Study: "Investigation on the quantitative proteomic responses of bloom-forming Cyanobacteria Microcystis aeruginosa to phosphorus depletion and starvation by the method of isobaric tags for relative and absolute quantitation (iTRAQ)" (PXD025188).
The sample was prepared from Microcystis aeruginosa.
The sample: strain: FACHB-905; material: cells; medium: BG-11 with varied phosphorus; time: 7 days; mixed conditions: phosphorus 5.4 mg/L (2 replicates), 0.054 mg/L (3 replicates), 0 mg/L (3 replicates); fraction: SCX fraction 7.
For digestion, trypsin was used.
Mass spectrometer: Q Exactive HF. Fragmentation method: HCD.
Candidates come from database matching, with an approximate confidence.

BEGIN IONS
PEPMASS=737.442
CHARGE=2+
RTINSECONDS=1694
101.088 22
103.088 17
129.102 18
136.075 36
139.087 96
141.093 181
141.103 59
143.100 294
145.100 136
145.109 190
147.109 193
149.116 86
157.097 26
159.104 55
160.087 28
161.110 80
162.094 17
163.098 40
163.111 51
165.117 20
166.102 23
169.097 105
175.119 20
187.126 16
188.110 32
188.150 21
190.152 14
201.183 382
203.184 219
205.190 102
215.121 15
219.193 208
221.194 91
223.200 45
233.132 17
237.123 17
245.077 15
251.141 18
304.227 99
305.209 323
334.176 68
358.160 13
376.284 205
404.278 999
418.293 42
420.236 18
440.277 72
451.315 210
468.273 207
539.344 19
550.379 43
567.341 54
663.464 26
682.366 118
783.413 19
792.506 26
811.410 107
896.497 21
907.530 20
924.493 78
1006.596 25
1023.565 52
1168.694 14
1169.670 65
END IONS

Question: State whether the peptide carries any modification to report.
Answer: Yes, it is modified: an iTRAQ 8-plex tag on the N-terminus and an iTRAQ 8-plex tag on K7.

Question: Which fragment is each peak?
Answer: Y immonium 136.08, cleaved tag 305.21, a1 440.28, y1 451.32, b1 468.27, a2 539.34, y2 550.38, b2 567.34, y3 663.46, b3 682.37, a4 783.41, y4 792.51, b4 811.41, a5 896.50, y5 907.53, b5 924.49, y6 1006.60, b6 1023.57

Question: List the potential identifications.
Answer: [iTRAQ8plex]-YVDELVK[iTRAQ8plex]
Estimated confidence: 99%